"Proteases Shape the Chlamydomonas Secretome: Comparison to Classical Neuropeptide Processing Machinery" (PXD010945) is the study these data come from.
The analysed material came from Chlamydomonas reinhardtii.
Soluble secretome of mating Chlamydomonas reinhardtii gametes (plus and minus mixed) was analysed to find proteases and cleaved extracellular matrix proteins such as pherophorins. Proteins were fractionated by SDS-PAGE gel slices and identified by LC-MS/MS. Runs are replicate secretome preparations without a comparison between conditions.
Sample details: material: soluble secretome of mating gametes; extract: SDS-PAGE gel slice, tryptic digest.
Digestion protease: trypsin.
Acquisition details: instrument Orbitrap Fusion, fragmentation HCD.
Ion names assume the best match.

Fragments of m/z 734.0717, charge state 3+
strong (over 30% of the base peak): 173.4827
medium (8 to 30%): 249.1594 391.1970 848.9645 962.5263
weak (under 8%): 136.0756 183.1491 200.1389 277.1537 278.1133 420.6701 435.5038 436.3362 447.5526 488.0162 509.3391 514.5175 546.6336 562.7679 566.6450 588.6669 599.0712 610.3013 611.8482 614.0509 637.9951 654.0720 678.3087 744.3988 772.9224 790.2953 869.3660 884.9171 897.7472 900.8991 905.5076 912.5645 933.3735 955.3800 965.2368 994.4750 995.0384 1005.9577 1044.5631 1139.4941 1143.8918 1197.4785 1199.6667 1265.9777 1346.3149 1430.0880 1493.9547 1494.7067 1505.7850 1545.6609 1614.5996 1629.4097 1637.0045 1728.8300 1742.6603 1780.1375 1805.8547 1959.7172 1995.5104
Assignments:
* 912.5645 = y9
* 848.9645 = y16++
* 905.5076 = y17++ +L
* 962.5263 = y18++ +N
* 277.1537 = b2 +LY
* 391.1970 = b3 +N
* 249.1594 = a2
* 136.0756 = immonium Y
Putative peptide: LYNLPLSDDEKGQAIAILAR (60%); or something unlisted (40%)